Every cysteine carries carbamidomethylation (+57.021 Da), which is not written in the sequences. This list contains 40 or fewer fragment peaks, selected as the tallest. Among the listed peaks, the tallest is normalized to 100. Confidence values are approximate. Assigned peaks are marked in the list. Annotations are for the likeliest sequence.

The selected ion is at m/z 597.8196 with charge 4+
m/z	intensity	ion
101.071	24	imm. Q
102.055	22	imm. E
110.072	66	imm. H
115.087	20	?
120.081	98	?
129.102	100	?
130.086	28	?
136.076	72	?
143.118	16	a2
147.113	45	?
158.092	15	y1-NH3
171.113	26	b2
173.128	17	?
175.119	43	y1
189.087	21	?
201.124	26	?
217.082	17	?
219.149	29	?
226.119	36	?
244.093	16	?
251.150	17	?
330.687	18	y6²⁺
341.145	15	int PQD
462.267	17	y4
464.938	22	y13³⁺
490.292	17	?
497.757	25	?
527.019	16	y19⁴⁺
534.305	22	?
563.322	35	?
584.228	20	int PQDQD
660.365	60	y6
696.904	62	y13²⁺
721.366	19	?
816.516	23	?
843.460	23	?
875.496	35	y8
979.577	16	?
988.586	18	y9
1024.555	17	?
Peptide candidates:
#1 LGLPQDQDEPGLHLSKPTSSIR: highly likely
Monoisotopic mass: 2387.2445 Da
Mass error: +2.0 ppm
Intensity explained: 40%
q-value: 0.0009
Taxon: Homo sapiens
Measured neutral mass: 2387.249 Da
Order not fixed by the main ion series: L1-G2, P4-E9, P10-H13, S15-K16, P17-T18, S19-I21

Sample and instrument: Sample species: Homo sapiens. Conditions of this sample: strain: VCaP; material: prostate cancer cell line. Protein cleavage by trypsin. The measurements used Q Exactive Plus as the mass spectrometer and HCD for fragmentation.